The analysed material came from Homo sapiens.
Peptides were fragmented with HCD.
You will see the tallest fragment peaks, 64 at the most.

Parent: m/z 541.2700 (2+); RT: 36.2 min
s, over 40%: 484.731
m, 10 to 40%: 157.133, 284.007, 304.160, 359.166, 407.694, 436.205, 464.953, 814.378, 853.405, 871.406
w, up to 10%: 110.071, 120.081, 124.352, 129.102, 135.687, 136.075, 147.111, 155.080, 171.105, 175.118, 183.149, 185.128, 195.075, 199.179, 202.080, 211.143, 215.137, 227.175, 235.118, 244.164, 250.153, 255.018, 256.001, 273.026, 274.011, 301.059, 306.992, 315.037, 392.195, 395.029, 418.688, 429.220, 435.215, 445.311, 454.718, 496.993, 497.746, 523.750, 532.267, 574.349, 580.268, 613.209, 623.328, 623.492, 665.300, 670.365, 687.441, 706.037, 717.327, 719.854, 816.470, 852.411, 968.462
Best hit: LPGPHFEER
P(correct): 0.90
Other contenders: n/a
Error: -9.0 ppm
Source protein: Vacuolar protein sorting-associated protein 33A (VPS33A, Q96AX1)
Location: 518-526
Taxon: Homo sapiens
Residues whose order the peaks leave open: F6-E7
Fragment assignments: 175.118 (y(1)), 304.160 (y(2)), 580.268 (y(4)), 717.327 (y(5)), 359.166 (y(5)^2), 814.378 (y(6)), 407.694 (y(6)^2), 871.406 (y(7)), 436.205 (y(7)^2), 968.462 (y(8)), 484.731 (y(8)^2), 211.143 (b(2)), 250.153 (b(3)-18), 183.149 (a(2)), 532.267 (p-18^2), 155.080 (internal PG), 235.118 (internal PH), 665.300 (internal PGPHFE), 110.071 (imm H), 120.081 (imm F)